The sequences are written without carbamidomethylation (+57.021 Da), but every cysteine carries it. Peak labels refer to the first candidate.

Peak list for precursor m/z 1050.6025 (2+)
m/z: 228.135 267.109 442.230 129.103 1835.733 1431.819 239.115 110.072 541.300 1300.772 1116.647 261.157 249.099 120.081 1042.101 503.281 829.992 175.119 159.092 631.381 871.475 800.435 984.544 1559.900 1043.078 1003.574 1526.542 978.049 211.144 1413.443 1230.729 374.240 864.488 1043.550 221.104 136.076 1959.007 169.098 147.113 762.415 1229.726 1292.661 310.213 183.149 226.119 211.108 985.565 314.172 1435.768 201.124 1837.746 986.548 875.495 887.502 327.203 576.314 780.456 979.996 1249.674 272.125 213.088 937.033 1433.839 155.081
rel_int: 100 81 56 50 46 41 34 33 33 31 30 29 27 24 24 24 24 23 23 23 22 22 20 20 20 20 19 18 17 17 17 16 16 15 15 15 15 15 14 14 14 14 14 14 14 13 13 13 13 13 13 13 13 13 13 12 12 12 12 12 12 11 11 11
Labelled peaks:
| m/z | ion |
|---|---|
| 129.103 | y1-H2O |
| 147.113 | y1 |
| 211.108 | b2-NH3 |
| 228.135 | b2 |
| 261.157 | y2 |
| 314.172 | internal VDV |
| 327.203 | b3 |
| 374.240 | y3 |
| 442.230 | b4 |
| 503.281 | y4 |
| 541.300 | b5 |
| 631.381 | y5 |
| 762.415 | y6 |
| 780.456 | y13^2 |
| 800.435 | b7 |
| 829.992 | y14^2 |
| 871.475 | b8 |
| 875.495 | y7 |
| 887.502 | y15^2 |
| 937.033 | y16^2 |
| 984.544 | b9 |
| 985.565 | y8-H2O |
| 986.548 | y8-NH3 |
| 1003.574 | y8 |
| 1042.101 | prec-NH3^2 |
| 1116.647 | y9 |
| 1229.726 | y10 |
| 1230.729 | y10+i |
| 1300.772 | y11 |
| 1431.819 | y12 |
| 1559.900 | y13 |
Assignment: VQVDVKMAILQIMKELNK
Confidence: 0.99
Mods: none
Formula: C93H166N24O26S2
Calculated mass: 2099.1847 Da
Precursor mass error: +2.8 ppm
Backbone bonds with an ion: 16 of 17
Protein: Transcription intermediary factor 1-beta (TRIM28, Q13263)
Location: 291-308
Protein's organism: Homo sapiens
Neutral mass: 2099.190 Da

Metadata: The sample was sourced from Homo sapiens. Proteolytic enzyme: trypsin. Spectra were acquired by HCD fragmentation.